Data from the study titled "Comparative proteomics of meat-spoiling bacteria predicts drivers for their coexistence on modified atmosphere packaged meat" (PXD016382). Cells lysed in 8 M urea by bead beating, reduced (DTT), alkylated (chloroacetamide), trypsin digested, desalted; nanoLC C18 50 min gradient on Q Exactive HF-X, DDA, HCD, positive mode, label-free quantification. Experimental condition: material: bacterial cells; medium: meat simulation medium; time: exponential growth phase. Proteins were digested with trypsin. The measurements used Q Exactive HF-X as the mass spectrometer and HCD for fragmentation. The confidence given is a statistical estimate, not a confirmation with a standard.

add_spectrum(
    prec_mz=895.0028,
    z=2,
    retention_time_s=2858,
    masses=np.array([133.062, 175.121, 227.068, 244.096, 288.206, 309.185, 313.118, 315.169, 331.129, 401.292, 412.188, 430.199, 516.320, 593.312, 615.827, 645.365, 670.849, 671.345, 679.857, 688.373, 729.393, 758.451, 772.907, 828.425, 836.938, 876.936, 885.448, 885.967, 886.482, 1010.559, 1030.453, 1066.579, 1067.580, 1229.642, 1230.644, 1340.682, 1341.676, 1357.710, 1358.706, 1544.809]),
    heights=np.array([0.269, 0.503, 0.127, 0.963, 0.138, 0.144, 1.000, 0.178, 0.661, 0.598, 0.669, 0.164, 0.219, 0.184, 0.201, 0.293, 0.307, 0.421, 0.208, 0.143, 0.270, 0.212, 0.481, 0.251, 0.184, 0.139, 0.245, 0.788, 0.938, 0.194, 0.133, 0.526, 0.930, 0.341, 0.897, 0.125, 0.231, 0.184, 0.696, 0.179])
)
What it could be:
* QPAAFNGIVGLKPTYGR (0.60)
* TTNKEINRMLVLNSR (0.15)
* another sequence or form (0.25)
The fragments do not clearly separate these candidates.
Ions assigned (first sequence): 175.12 [y1], 593.31 [y5], 886.48 [precursor-NH3 2+]